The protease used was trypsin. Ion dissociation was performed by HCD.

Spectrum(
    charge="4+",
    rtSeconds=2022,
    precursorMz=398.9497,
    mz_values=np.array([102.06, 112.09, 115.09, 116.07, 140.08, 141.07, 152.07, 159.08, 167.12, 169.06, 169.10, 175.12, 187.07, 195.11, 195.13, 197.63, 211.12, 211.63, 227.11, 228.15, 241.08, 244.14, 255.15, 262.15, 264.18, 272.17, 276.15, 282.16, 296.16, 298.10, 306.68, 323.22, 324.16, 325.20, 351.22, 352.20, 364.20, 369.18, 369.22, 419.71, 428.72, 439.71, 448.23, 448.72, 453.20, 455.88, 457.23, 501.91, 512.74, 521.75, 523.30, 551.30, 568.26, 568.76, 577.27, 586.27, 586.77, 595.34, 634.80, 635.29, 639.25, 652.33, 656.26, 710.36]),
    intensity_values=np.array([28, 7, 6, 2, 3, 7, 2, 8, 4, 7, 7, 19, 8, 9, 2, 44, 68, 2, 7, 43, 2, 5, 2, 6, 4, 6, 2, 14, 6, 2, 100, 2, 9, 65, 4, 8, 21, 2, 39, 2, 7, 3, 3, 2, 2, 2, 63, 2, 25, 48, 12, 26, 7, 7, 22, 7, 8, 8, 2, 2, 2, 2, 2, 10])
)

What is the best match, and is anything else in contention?
ARPPEEGEDSRPPR, 0.99

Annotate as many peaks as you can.
175.12 [y1]; 272.17 [y2]; 369.22 [y3]; 306.68 [y5²⁺]; 364.20 [y6²⁺]; 428.72 [y7²⁺]; 457.23 [y8²⁺]; 521.75 [y9²⁺]; 586.27 [y10²⁺]; 634.80 [y11²⁺]; 455.88 [y12³⁺]; 228.15 [b2]; 325.20 [b3]; 211.63 [b4²⁺]; 551.30 [b5]; 276.15 [b5²⁺]; 369.18 [b7²⁺]; 255.15 [y2-NH3]; 351.22 [y3-H2O]; 352.20 [y3-NH3]; 595.34 [y5-NH3]; 710.36 [y6-NH3]; 419.71 [y7-H2O²⁺]; 448.23 [y8-H2O²⁺]; 512.74 [y9-H2O²⁺]; 577.27 [y10-H2O²⁺]; 211.12 [b2-NH3]; 523.30 [a5]; 159.08 [int. EG-CO]; 169.06 [int. EG-H2O]; 187.07 [int. EG]; 244.14 [int. SR]; 324.16 [int. PPE]; 453.20 [int. PPEE]; 102.06 [E immonium]; 112.09 [R-NH3 immonium]; 586.77 [y10²⁺ iso1]; 635.29 [y11²⁺ iso1]

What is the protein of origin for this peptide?
Histone-lysine N-methyltransferase 2D (KMT2D, O14686), residues 4965 to 4978.

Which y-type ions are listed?
y1, y2, y3, y5, y6, y7, y8, y9, y10, y11 and y12.